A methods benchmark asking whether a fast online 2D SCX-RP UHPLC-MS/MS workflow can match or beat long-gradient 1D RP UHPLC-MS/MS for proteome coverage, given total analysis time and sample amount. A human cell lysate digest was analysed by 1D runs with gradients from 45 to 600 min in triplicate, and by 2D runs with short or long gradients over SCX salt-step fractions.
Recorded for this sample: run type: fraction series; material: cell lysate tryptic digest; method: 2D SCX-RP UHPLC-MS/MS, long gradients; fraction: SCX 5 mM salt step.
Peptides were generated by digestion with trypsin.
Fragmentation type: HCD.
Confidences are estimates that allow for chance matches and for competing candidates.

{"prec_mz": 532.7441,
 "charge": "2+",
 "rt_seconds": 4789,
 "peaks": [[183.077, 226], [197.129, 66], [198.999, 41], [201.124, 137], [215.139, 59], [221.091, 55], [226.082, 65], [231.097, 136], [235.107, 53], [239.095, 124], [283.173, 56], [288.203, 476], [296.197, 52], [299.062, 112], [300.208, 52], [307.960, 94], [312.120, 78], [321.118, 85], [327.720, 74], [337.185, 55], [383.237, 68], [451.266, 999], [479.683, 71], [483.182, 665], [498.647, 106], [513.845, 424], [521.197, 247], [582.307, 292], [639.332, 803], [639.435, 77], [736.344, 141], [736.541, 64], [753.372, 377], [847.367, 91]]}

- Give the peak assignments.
  y2 +IR	288.20
y3 +Y	451.27
y4 +M	582.31
y5 +G	639.33
y6 +N	753.37
b2 +(pyro)-QA	183.08
b3 +E	312.12
b5 +NG	483.18
y6-NH3	736.34

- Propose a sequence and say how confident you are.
  (pyro)-QAENGMYIR
Conf.: almost certain, 99%
Could also be: none in contention

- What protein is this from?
  Multifunctional protein CAD (CAD, P27708), residues 2206 to 2214.